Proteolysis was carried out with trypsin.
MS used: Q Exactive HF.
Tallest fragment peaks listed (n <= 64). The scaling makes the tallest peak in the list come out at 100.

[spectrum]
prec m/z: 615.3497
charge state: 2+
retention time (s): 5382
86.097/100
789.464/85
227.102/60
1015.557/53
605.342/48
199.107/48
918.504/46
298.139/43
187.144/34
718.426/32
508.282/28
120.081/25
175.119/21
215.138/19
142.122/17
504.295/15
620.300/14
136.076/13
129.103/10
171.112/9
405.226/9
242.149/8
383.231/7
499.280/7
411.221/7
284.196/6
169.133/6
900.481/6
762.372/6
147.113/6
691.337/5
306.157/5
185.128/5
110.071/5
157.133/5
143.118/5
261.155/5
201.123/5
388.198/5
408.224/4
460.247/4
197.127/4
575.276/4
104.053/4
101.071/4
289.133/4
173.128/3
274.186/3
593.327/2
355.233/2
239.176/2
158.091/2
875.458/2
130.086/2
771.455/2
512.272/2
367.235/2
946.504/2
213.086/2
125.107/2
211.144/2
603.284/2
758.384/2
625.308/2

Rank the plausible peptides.
LGIALAAPDFNK
ID confidence: confident, 99%

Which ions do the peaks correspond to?
86.10  imm(L/I)
120.08  imm(F)
620.30  y5
129.10  y1-H2O
171.11  b2
242.15  GIA internal
284.20  b3
762.37  y7
147.11  y1
691.34  y6
143.12  a2
261.16  y2
408.22  y3
355.23  b4
875.46  y8
130.09  y1-NH3
946.50  y9

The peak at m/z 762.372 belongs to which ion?
The ion y7 accounts for m/z 762.372: the last 7 residues (AAPDFNK), charge 1+.